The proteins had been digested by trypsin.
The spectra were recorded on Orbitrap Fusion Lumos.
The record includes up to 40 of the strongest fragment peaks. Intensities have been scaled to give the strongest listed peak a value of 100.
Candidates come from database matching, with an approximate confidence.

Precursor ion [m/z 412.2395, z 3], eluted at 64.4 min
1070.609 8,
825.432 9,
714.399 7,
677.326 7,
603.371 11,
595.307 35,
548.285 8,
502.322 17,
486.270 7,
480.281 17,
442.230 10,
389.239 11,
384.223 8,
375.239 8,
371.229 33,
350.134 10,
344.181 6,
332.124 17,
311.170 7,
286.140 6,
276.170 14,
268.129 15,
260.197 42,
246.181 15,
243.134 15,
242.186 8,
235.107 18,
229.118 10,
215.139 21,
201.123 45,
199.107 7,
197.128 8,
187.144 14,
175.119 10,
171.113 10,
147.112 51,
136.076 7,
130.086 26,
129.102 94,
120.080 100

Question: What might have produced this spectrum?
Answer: LKPTSLDSFVK, probability 99%

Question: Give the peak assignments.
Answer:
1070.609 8 none,
825.432 9 b8-NH3,
714.399 7 none,
677.326 7 none,
603.371 11 none,
595.307 35 y5,
548.285 8 none,
502.322 17 none,
486.270 7 none,
480.281 17 y4,
442.230 10 none,
389.239 11 none,
384.223 8 none,
375.239 8 none,
371.229 33 none,
350.134 10 internal-DSF,
344.181 6 none,
332.124 17 internal-DSF-H2O,
311.170 7 none,
286.140 6 internal-PTS,
276.170 14 none,
268.129 15 internal-PTS-H2O,
260.197 42 none,
246.181 15 y2,
243.134 15 none,
242.186 8 b2,
235.107 18 none,
229.118 10 none,
215.139 21 none,
201.123 45 none,
199.107 7 none,
197.128 8 y3²⁺,
187.144 14 none,
175.119 10 none,
171.113 10 none,
147.112 51 y1,
136.076 7 none,
130.086 26 y1-NH3,
129.102 94 y1-H2O,
120.080 100 imm(F)
Probably co-isolated: FKVEQTLELK (3+), giving y2 260.197, b2 276.170, b3 375.239, y3 389.239, y4 502.322, y5 603.371